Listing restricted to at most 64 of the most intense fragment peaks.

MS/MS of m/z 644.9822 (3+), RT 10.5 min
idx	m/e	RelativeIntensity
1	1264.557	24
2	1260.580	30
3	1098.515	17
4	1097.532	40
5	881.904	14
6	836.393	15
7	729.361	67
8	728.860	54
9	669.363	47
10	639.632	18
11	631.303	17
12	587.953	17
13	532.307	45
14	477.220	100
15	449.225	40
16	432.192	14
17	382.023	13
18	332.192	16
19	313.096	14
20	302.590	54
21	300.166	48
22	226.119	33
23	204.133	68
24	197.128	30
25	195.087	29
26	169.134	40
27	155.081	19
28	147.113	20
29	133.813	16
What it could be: {"GPQGHPVYGNEQHSLQGK": 0.99}
Modified residues: none
Formula: C83H125N27O27
Theoretical neutral mass: 1931.9238 Da
Mass error: +0.5 ppm
Share of listed intensity explained: 75%
Taxon: Aspergillus brasiliensis
Measured neutral mass: 1931.925 Da
Residues the ladder does not order: G1-P2, Q3-H5, P6-V7, G9-Q12, S14-L15
Peak identities: b5 at 477.220 | y2 at 204.133 | y13^2+ isotope at 729.361 | y13^2+ at 728.860 | y6 at 669.363 | y5 at 532.307 | y10 at 1097.532 | internal-PV-CO at 169.134 | a5 at 449.225 | internal-PQ at 226.119 | y11 at 1260.580 | internal-PV at 197.128 | internal-GH at 195.087 | b12 at 1264.557 | y1 at 147.113 | b2 at 155.081 | y3 at 332.192 | b8 at 836.393

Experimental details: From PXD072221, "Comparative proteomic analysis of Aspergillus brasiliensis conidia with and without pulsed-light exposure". The origin of the sample is Aspergillus brasiliensis CBS 101740. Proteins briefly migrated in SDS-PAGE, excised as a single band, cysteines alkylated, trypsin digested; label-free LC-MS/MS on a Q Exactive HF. Conditions of this sample: strain: CBS 101740; material: conidia; treatment: untreated control; dose: 0 J/cm2. The sample was digested using trypsin. The experiment used Q Exactive HF as its mass spectrometer.